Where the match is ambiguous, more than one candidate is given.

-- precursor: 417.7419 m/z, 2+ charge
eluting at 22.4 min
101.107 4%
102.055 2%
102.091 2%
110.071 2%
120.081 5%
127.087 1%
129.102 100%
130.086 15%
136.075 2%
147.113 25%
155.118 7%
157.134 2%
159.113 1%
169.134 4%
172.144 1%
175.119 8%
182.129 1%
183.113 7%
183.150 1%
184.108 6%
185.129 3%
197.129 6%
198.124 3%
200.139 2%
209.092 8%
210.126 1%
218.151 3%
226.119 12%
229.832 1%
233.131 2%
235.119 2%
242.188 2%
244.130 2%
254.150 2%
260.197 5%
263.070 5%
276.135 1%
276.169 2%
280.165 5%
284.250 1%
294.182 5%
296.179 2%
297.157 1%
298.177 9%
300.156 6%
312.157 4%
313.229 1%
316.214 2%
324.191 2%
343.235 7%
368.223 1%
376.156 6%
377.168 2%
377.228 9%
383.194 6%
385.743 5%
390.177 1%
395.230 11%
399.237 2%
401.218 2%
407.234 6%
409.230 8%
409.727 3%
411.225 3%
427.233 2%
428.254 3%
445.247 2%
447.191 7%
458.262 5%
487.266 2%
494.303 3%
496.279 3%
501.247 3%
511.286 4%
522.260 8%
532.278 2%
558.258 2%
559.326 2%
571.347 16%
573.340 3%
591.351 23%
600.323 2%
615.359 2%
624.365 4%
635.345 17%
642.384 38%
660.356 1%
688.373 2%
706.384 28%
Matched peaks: 101.107 = a1, 129.102 = y1-H2O, 130.086 = y1-NH3, 147.113 = y1, 172.144 = a2, 182.129 = b2-H2O, 183.113 = b2-NH3, 200.139 = b2, 242.188 = y2-H2O, 260.197 = y2, 300.156 = ALD internal, 313.229 = b3, 343.235 = y3-CH4SO, 376.156 = LDM(ox) internal, 385.743 = prec-CH4SO²⁺, 407.234 = y3, 409.230 = prec-NH3²⁺, 411.225 = b4-NH3, 428.254 = b4, 447.191 = ALDM(ox) internal, 458.262 = y4-CH4SO, 511.286 = b5-CH4SO, 522.260 = y4, 558.258 = b5-NH3, 571.347 = y5-CH4SO, 635.345 = y5, 642.384 = y6-CH4SO, 688.373 = b6, 706.384 = y6
Proposed sequence: KALDM(ox)IK
Reliability: high, 99%
Other possibilities: none found
PTMs: oxidation on M5
Elemental formula: C36H67N9O11S
Precursor error: +1.4 ppm
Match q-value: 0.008
Precursor neutral mass: 833.469 Da

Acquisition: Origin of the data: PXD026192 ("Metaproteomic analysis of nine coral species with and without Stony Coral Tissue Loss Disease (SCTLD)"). The sample: organism: Pseudodiploria clivosa; material: coral nubbin (tissue with skeleton). Enzymatic digestion was performed using trypsin. Measured on Orbitrap Fusion Lumos.